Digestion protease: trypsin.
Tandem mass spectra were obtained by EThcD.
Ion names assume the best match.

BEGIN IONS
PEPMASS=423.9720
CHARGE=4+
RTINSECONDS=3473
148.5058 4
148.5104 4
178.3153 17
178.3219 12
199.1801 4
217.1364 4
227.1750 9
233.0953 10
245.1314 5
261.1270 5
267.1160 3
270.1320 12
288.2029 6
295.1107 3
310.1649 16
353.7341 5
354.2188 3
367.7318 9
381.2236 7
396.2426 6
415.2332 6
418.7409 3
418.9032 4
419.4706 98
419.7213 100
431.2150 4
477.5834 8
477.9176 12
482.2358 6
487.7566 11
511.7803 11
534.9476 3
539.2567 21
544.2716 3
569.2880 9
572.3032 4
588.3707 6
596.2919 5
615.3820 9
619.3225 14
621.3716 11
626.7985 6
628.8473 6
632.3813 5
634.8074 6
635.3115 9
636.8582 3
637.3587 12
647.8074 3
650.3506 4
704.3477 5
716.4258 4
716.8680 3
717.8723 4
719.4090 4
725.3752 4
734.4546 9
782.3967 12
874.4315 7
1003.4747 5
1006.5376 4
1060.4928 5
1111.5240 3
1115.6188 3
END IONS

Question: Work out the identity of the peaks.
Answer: y6(2+) = 354.22, y7(2+) = 418.74, y8(2+) = 511.78, z8 = 1006.54, z12(2+) = 716.87, b2 = 245.13, c7 = 874.43, c8 = 1003.47, c9 = 1060.49, c11(2+) = 647.81, c12(2+) = 704.35, c13(2+) = 782.40, y11-H2O(2+) = 650.35, z2+H = 288.20, a2 = 217.14, prec-H2O(4+) = 419.47, prec-NH3(4+) = 419.72

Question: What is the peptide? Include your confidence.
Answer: IMMPPTWEGHPLRK
ID confidence: 99%